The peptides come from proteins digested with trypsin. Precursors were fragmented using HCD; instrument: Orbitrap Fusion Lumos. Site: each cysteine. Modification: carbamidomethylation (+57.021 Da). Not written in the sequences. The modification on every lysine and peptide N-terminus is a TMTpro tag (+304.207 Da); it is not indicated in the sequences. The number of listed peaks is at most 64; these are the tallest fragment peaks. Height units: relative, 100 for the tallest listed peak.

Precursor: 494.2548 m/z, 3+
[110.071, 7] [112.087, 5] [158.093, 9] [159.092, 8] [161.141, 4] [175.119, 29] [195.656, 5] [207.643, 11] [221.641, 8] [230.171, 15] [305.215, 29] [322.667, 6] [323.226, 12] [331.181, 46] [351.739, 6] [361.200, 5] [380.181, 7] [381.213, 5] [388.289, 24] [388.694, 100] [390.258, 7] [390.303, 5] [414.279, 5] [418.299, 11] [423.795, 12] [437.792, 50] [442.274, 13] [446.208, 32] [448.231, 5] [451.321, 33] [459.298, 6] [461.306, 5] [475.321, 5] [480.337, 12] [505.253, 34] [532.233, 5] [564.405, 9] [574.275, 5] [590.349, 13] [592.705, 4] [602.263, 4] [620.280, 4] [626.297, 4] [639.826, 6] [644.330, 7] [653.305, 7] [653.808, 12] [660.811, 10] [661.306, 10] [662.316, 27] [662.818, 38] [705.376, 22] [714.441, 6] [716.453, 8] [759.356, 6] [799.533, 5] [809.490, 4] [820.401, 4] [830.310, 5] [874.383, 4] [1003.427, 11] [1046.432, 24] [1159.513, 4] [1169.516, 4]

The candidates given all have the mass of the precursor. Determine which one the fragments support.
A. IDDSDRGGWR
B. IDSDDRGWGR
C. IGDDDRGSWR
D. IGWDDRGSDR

Best fit: C

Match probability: 99%
Ion assignments: imm. R-NH3 at 112.09, y1-NH3 at 158.09, imm. W at 159.09, y1 at 175.12, intact tag at 305.22, y5-NH3++ at 322.67, y5++ at 331.18, y2 at 361.20, y6-NH3++ at 380.18, y6++ at 388.69, a1 at 390.30, b1 at 418.30, y7++ at 446.21, y3 at 448.23, b2 at 475.32, y4 at 505.25, y9++ at 532.23, b3 at 590.35, y5-NH3 at 644.33, b4 at 705.38, y6-NH3 at 759.36, b5 at 820.40, y7-NH3 at 874.38, y9-NH3 at 1046.43